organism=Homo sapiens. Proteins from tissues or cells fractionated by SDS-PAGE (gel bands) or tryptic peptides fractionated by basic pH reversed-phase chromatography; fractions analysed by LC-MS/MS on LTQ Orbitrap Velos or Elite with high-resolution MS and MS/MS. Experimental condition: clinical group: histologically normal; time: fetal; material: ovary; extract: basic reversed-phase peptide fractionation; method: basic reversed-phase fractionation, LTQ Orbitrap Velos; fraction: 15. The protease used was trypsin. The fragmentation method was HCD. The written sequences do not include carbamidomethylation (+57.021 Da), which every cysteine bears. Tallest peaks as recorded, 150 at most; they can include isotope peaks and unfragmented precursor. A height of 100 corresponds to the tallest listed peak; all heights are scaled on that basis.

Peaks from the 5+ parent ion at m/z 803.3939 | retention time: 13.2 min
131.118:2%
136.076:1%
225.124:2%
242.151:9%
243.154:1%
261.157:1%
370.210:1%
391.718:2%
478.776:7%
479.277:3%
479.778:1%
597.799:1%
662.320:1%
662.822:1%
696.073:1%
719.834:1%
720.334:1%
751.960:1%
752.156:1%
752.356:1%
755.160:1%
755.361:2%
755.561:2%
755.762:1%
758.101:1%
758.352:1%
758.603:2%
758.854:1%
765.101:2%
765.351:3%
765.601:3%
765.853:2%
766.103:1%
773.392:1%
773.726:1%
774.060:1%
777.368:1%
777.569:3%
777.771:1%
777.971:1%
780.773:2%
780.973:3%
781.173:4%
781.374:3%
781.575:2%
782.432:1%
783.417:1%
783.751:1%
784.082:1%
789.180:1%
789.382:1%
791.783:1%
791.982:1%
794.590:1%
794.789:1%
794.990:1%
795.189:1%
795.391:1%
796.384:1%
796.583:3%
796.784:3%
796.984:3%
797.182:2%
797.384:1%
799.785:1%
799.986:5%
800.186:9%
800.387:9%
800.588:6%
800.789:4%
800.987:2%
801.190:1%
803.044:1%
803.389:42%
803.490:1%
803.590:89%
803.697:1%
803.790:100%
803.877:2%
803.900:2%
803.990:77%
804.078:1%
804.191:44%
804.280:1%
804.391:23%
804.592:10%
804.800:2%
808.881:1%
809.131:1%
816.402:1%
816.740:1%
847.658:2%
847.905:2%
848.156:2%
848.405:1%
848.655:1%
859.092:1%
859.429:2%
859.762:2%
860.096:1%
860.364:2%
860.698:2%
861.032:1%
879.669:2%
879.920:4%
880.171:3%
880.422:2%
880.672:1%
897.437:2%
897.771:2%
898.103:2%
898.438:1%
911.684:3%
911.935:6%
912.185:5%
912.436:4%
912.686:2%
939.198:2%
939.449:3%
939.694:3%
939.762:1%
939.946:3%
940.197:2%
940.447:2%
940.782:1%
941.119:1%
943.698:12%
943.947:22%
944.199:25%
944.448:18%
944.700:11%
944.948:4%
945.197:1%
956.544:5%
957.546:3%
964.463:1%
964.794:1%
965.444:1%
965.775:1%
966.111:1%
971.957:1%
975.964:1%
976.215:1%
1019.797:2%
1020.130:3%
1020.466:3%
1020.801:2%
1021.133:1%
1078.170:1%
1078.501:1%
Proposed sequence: LQQQQRPEDAEDGAEGGGKRGEAGWEGGYPEIVKENK
P(correct): 90%
Alternative assignments: none
Elemental formula: C169H262N52O62
Share of listed intensity explained: 57%
Protein: RNA cytosine C(5)-methyltransferase NSUN2 (NSUN2, Q08J23)
Protein's organism: Homo sapiens
Precursor neutral mass: 4011.933 Da
Order not fixed by the main ion series: Q4-R6, P7-A10, G13-A14, G16-G28, P30-E35, N36-K37
Ion assignments:
261.157	y2 +NK
956.544	y8
478.776	y8^2
773.392	y22^3
816.402	y23^3 +E
859.092	y25^3 +GA
897.437	y26^3 +D
755.160	y35^5
780.773	y36^5 +Q
242.151	b2 +LQ
370.210	b3 +Q
782.432	b6 +QQR
391.718	b6^2
597.799	b10^2
662.320	b11^2 +E
719.834	b12^2 +D
965.444	b28^3
1019.797	b29^3 +Y
225.124	b2-NH3
799.785	parent-H2O^5
799.986	parent-NH3^5
803.389	parent^5
136.076	imm Y
243.154	b2 13C
479.277	y8^2 13C
479.778	y8^2 13C2
662.822	b11^2 13C
720.334	b12^2 13C
755.361	y35^5 13C
755.561	y35^5 13C2
755.762	y35^5 13C3
773.726	y22^3 13C
774.060	y22^3 13C2
780.973	y36^5 13C
781.173	y36^5 13C2
781.374	y36^5 13C3
800.186	parent-NH3^5 13C
800.387	parent-NH3^5 13C2
800.588	parent-NH3^5 13C3
803.590	parent^5 13C
803.790	parent^5 13C2
803.990	parent^5 13C3
816.740	y23^3 13C
859.429	y25^3 13C
859.762	y25^3 13C2
860.096	y25^3 13C3
897.771	y26^3 13C
898.103	y26^3 13C2
898.438	y26^3 13C3
957.546	y8 13C
965.775	b28^3 13C
966.111	b28^3 13C2
1020.130	b29^3 13C
1020.466	b29^3 13C2
1020.801	b29^3 13C3